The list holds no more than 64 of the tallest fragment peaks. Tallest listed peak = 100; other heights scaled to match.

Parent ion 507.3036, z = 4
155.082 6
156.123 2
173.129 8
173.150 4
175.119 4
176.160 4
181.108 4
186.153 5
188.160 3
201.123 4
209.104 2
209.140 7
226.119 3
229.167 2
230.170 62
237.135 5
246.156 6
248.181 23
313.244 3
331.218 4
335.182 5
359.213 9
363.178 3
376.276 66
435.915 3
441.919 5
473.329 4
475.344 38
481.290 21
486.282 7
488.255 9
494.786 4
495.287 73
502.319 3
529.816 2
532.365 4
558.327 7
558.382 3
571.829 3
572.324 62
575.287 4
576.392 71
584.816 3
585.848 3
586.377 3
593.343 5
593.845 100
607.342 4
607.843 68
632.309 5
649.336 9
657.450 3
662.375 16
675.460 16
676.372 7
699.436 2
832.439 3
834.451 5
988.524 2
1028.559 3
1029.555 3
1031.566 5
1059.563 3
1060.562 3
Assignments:
b5^2	495.287
y3	576.392
b8^2	607.843
y1	376.276
cleaved tag	230.170
b7^2	572.324
y2	475.344
y4	675.460
b2	488.255
b1	359.213
int(VT-CO)	173.129
b9^2	676.372
b5-H2O^2	486.282
int(HV-CO)	209.140
int(PG)	155.082
int(HV)	237.135
b4	632.309
a1	331.218
int(AH-CO)	181.108
b3	575.287
int(VT)	201.123
int(PGA)	226.119
y4-H2O	657.450
int(PGAH)	363.178
y3-H2O	558.382
int(SGK(+229.16))	502.319
int(AH)	209.104
Proposed peptides: {"(+229.16)-EESGK(+229.16)PGAHVTVK(+229.16)": "confident, 99%"}
Monoisotopic mass: 2025.1827 Da
Precursor mass error: +1.3 ppm
Explained intensity: 66%
Bond coverage: 11 of 12
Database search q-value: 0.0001
Protein's organism: Mus musculus
Neutral mass: 2025.185 Da

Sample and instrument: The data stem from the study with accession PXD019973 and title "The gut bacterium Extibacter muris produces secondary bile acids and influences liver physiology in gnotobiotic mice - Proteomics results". Organism of origin: Mus musculus. Mice were colonized from birth with the minimal microbiota Oligo-MM with or without Extibacter muris and fed a low-fat or high-fat diet for eight weeks. Liver proteomes were measured by TMT-labelled untargeted proteomics to assess the effect of E. muris colonization. Cleavage enzyme: trypsin. These spectra were measured on Q Exactive HF.